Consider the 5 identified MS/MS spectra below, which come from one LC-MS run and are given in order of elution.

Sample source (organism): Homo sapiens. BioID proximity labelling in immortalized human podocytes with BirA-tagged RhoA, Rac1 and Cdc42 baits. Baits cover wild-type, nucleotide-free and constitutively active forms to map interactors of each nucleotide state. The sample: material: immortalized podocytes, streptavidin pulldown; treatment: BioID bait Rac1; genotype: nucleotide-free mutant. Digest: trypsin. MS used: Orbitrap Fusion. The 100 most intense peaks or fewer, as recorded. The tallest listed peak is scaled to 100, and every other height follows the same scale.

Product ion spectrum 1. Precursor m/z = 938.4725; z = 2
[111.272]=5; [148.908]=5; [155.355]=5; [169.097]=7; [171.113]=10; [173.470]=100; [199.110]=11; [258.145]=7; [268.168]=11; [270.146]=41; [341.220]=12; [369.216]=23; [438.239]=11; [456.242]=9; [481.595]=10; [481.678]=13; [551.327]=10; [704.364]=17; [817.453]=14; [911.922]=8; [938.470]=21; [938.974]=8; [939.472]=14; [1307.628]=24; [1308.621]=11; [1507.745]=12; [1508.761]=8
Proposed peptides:
- TPAVSISC[Carboxymethyl]LELSNNLEK, 90%
Modifications: carboxymethylation on C8 | Molecular formula: C79H134N20O30S | Calculated mass: 1874.9295 Da | Share of listed intensity explained: 52% | Backbone bonds with an ion: 6 of 16
Assignments:
ion	m/z
internal PA	169.097
a(2)	171.113
b(2)	199.110
y(2)-H2O	258.145
internal PAV	268.168
b(3)	270.146
a(4)	341.220
b(4)	369.216
b(5)-H2O	438.239
b(6)-H2O	551.327
y(6)	704.364
y(7)	817.453
y(11)	1307.628
y(11) 13C	1308.621
y(13)	1507.745

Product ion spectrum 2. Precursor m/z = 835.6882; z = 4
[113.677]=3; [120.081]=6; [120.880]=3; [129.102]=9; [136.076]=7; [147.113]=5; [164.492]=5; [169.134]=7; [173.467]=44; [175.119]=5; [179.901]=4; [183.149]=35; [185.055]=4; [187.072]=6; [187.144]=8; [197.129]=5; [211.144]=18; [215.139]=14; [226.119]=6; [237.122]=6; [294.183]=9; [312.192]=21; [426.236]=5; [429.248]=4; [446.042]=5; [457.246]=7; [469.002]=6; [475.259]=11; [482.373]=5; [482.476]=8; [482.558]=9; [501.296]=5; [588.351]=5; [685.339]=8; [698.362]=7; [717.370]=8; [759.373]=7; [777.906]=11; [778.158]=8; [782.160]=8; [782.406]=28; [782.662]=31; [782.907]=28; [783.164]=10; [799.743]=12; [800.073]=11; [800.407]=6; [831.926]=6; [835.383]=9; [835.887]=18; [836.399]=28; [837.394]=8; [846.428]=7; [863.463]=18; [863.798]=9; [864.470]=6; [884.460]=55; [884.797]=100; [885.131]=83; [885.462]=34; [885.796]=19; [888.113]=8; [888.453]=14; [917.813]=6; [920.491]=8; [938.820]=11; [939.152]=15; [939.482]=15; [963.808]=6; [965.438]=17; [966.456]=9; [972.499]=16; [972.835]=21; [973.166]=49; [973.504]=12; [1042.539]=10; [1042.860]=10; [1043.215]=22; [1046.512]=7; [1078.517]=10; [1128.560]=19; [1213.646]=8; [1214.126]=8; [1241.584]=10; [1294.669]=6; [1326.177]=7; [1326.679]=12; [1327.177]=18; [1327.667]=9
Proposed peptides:
- LTPITYPQGLAM[Oxidation]AKEIGAVKYLEC[Carboxymethyl]SALTQR, 90%
Modifications: oxidation on M12 and carboxymethylation on C24 | Molecular formula: C148H243N37O46S2 | Calculated mass: 3338.7254 Da | Share of listed intensity explained: 60% | Backbone bonds with an ion: 13 of 29
Assignments:
ion	m/z
immonium Y	136.076
y(1)	175.119
a(2)	187.144
b(2)-H2O	197.129
b(2)	215.139
b(3)-H2O	294.183
b(3)	312.192
internal PITY	475.259
y(5)	588.351
y(11)²⁺	685.339
y(28)⁴⁺	782.160
y(28)⁴⁺ 13C	782.406
y(28)⁴⁺ 13C2	782.662
y(28)⁴⁺ 13C3	782.907
y(15)-H2O²⁺	846.428
b(16)-H2O²⁺	863.463
y(24)³⁺	884.460
y(24)³⁺ 13C	884.797
y(24)³⁺ 13C2	885.131
y(24)³⁺ 13C3	885.462
y(25)³⁺	938.820
y(25)³⁺ 13C	939.152
y(25)³⁺ 13C2	939.482
y(8)	965.438
y(26)³⁺	972.499
y(26)³⁺ 13C	972.835
y(26)³⁺ 13C2	973.166
y(26)³⁺ 13C3	973.504
y(28)³⁺	1042.539
y(9)	1078.517
y(20)²⁺	1128.560
y(22)²⁺	1213.646
y(10)	1241.584
y(24)²⁺	1326.177
y(24)²⁺ 13C	1326.679
y(24)²⁺ 13C2	1327.177
y(24)²⁺ 13C3	1327.667

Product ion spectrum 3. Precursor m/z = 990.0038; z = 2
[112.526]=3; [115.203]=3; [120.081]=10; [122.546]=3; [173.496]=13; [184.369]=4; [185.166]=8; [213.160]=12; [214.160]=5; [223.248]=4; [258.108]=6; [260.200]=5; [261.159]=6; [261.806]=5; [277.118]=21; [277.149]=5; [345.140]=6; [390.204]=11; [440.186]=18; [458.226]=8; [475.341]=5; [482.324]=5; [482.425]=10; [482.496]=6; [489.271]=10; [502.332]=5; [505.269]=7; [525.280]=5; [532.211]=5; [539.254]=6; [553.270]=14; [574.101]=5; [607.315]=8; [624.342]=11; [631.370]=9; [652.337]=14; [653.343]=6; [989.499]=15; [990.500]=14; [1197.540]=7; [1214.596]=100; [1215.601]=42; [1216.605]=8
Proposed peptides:
- VLFEYIPQNEDELELK, 90%
Modifications: none | Molecular formula: C91H139N19O30 | Calculated mass: 1977.9935 Da | Share of listed intensity explained: 67% | Backbone bonds with an ion: 7 of 15
Assignments:
ion	m/z
immonium F	120.081
a(2)	185.166
b(2)	213.160
y(2)	260.200
internal LF	261.159
internal FE	277.118
internal LFE	390.204
internal FEY	440.186
b(4)	489.271
y(4)	502.332
internal LFEY	553.270
a(5)	624.342
y(5)	631.370
b(5)	652.337
b(5) 13C	653.343
y(10)-NH3	1197.540
y(10)	1214.596
y(10) 13C	1215.601
y(10) 13C2	1216.605

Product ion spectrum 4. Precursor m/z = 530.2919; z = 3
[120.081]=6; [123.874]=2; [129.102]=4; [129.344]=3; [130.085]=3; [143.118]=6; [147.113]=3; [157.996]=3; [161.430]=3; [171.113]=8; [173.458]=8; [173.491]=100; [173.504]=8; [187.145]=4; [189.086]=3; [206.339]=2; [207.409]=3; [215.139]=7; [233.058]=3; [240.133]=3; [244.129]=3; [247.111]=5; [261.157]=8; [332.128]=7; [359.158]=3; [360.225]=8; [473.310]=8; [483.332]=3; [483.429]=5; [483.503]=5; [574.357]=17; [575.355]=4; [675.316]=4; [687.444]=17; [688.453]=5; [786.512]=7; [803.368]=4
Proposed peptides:
- VAC[Carboxymethyl]ITEQVLTLVNK, 99%
Modifications: carboxymethylation on C3 | Molecular formula: C69H121N17O23S | Calculated mass: 1587.8542 Da | Share of listed intensity explained: 39% | Backbone bonds with an ion: 9 of 13
Assignments:
ion	m/z
y(1)-H2O	129.102
y(1)-NH3	130.085
a(2)	143.118
y(1)	147.113
b(2)	171.113
y(2)-NH3	244.129
y(2)	261.157
b(3)	332.128
internal TEQ	359.158
y(3)	360.225
y(4)	473.310
y(5)	574.357
y(5) 13C	575.355
y(6)	687.444
y(6) 13C	688.453
y(7)	786.512
b(7)	803.368

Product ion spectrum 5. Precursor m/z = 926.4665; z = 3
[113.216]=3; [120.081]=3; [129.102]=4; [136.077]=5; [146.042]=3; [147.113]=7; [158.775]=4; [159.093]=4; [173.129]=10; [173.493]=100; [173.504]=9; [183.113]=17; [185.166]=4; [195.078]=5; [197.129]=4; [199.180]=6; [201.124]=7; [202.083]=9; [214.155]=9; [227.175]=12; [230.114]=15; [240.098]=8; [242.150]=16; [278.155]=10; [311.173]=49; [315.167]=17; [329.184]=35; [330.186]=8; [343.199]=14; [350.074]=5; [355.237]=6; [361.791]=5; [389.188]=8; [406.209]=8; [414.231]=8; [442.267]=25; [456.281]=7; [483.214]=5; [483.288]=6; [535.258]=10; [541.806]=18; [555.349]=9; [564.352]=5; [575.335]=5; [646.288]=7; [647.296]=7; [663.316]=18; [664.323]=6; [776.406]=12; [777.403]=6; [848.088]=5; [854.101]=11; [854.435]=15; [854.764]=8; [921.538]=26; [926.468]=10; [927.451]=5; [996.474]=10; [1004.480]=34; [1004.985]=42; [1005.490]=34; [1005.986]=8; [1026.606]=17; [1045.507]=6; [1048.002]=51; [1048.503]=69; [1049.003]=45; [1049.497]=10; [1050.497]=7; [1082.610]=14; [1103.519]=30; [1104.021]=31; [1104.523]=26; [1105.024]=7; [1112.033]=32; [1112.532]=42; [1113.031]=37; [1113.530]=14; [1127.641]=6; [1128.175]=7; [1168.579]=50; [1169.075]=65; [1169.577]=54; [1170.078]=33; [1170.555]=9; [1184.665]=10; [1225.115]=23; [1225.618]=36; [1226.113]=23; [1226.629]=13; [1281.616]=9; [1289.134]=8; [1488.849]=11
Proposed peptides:
- VTQILQSPAFREDLEC[Carboxymethyl]LIQEQMK, 99%
Modifications: carboxymethylation on C16 | Molecular formula: C120H197N31O40S2 | Calculated mass: 2776.3776 Da | Share of listed intensity explained: 73% | Backbone bonds with an ion: 12 of 22
Assignments:
ion	m/z
immonium F	120.081
y(1)-H2O	129.102
y(1)	147.113
a(2)	173.129
b(2)-H2O	183.113
internal IL-CO	199.180
b(2)	201.124
internal QI-CO	214.155
internal IL	227.175
internal TQ	230.114
internal QI	242.150
y(2)	278.155
b(3)-H2O	311.173
b(3)	329.184
b(3) 13C	330.186
internal TQI	343.199
internal QIL	355.237
y(3)-NH3	389.188
y(3)	406.209
b(4)	442.267
internal TQIL	456.281
y(4)	535.258
b(5)	555.349
y(5)-NH3	646.288
y(5)	663.316
y(5) 13C	664.323
y(6)	776.406
y(6) 13C	777.403
precursor³⁺	926.468
y(16)²⁺	1004.480
y(16)²⁺ 13C	1004.985
y(16)²⁺ 13C2	1005.490
y(16)²⁺ 13C3	1005.986
y(17)²⁺	1048.002
y(17)²⁺ 13C	1048.503
y(17)²⁺ 13C2	1049.003
y(17)²⁺ 13C3	1049.497
y(18)-NH3²⁺	1103.519
y(18)-NH3²⁺ 13C	1104.021
y(18)-NH3²⁺ 13C2	1104.523
y(18)-NH3²⁺ 13C3	1105.024
y(18)²⁺	1112.033
y(18)²⁺ 13C	1112.532
y(18)²⁺ 13C2	1113.031
y(18)²⁺ 13C3	1113.530
y(19)²⁺	1168.579
y(19)²⁺ 13C	1169.075
y(19)²⁺ 13C2	1169.577
y(19)²⁺ 13C3	1170.078
y(20)²⁺	1225.115
y(20)²⁺ 13C	1225.618
y(20)²⁺ 13C2	1226.113
y(21)²⁺	1289.134